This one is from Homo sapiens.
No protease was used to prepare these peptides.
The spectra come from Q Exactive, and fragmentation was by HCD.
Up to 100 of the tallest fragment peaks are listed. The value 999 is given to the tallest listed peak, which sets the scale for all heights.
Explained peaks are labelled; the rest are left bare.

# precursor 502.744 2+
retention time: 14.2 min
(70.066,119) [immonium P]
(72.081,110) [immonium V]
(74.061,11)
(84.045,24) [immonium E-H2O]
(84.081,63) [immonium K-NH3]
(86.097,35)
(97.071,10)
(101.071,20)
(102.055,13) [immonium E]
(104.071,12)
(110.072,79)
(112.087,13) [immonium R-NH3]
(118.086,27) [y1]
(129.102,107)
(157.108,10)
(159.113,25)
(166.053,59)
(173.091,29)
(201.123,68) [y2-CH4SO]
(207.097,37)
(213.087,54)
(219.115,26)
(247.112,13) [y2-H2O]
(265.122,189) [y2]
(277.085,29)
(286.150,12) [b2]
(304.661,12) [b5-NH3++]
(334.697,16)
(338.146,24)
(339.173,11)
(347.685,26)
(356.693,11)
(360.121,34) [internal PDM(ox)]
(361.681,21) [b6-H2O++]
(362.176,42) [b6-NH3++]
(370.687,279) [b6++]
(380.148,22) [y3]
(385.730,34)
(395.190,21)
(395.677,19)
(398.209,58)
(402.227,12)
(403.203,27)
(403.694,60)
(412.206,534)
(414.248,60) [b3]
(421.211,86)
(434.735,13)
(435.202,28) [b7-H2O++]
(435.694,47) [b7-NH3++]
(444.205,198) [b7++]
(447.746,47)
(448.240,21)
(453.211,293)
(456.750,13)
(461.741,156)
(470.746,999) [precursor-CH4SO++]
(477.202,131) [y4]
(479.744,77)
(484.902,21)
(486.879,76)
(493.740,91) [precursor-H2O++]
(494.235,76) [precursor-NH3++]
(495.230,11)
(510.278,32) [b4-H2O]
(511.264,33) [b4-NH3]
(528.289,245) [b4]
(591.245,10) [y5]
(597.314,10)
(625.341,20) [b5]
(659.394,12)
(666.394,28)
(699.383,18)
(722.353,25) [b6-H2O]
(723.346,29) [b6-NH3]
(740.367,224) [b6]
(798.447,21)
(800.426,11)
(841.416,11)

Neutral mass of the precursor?
In daltons, 1003.473, from (m/z − 1.00728) × 2.

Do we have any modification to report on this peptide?
Yes, the peptide is modified: oxidation on M7.

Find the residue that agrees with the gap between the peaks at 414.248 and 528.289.
The match is asparagine (N): gap 114.041, residue mass 114.043.

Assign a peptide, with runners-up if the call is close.
REKNPDM(ox)V
Assignment confidence: almost certain
Not ruled out: none